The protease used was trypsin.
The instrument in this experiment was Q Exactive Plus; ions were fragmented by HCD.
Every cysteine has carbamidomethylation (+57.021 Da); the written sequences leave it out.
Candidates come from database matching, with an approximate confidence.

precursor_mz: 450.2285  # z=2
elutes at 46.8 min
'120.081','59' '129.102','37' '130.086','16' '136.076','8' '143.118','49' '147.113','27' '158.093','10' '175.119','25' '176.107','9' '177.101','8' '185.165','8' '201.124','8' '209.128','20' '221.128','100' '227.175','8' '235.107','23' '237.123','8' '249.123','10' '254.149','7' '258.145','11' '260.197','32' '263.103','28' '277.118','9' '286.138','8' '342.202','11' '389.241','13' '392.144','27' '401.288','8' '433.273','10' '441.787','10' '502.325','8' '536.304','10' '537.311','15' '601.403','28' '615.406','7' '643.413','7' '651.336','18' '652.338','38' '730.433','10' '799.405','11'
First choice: TFDFEIK (confident)
Modifications: none | Elemental formula: C43H62N8O13 | Precursor error: -1.3 ppm | Cleavages seen: 5 of 6 | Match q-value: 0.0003 | Precursor neutral mass: 898.442 Da | Order not shown by the fragments: T1-F2
Ions assigned:
ion	m/z
y(1)	147.11
y(2)	260.20
y(3)	389.24
y(4)	536.30
y(5)	651.34
b(2)	249.12
y(1)-H2O	129.10
y(1)-NH3	130.09
a(2)	221.13
int DFE	392.14
F immonium	120.08